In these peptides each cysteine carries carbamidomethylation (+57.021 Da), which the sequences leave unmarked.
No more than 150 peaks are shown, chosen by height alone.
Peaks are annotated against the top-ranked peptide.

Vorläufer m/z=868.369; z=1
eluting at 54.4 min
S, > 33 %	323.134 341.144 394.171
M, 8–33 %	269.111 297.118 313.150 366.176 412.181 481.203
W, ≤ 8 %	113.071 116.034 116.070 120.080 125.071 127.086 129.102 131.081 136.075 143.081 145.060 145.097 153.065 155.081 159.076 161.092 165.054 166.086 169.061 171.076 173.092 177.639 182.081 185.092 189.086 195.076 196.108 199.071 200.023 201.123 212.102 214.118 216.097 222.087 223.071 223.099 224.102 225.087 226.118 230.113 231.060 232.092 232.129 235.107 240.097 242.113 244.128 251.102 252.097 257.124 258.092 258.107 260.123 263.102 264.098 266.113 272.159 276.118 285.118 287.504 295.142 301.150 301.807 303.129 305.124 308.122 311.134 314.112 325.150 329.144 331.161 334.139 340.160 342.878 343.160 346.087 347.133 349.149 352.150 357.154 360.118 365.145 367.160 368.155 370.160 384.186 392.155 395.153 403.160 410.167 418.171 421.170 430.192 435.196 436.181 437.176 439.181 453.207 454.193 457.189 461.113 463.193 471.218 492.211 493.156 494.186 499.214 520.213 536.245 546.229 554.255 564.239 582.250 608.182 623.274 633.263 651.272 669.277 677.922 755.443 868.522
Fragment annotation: 182.08 y1 +Y, 269.11 y2 +S, 370.16 y3 +T, 457.19 y4 +S, 169.06 b2 +[Gln->pyro-Glu]-QG, 240.10 b3 +A, 341.14 b4 +T, 412.18 b5 +A, 499.21 b6 +S, 251.10 y2-H2O, 352.15 y3-H2O, 439.18 y4-H2O, 323.13 b4-H2O, 394.17 b5-H2O, 395.15 b5-NH3, 481.20 b6-H2O, 582.25 b7-H2O, 669.28 b8-H2O, 212.10 a3, 313.15 a4, 384.19 a5, 471.22 a6, 131.08 int(AS-CO), 145.10 int(AT-CO), 155.08 int(AT-H2O), 159.08 int(AS), 161.09 int(ST-CO), 171.08 int(ST-H2O), 173.09 int(AT), 189.09 int(ST), 226.12 int(ATA-H2O), 230.11 int(GAT), 242.11 int(TAS-H2O), 244.13 int(ATA), 258.11 int(STS-H2O), 260.12 int(TAS), 276.12 int(STS), 301.15 int(GATA), 331.16 int(ATAS), 136.08 imm Y
First choice: [Gln->pyro-Glu]-QGATASTSY
Certainty: 0.99
Other candidates: none in contention
PTMs: cyclisation to pyroglutamate on the N-terminus | Formula: C36H53N9O16 | Bonds covered: 7 of 8 | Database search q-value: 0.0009 | Source protein: Ubiquitin-conjugating enzyme E2 J1 (UBE2J1, Q9Y385) | Stretches of unproven order: Q1-G2

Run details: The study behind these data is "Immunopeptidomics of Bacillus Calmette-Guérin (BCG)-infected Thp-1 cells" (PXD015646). Sample conditions: organism: Homo sapiens infected with Mycobacterium bovis BCG; strain: THP-1; material: macrophage-like cells (PMA-differentiated); treatment: infection with BCG-GFP; extract: HLA class I-bound peptides (W6/32 immunoprecipitation); fraction: pooled odd HPLC fractions. A protease was not used on the sample before the peptides were measured. Instrument for these spectra: Orbitrap Fusion Lumos.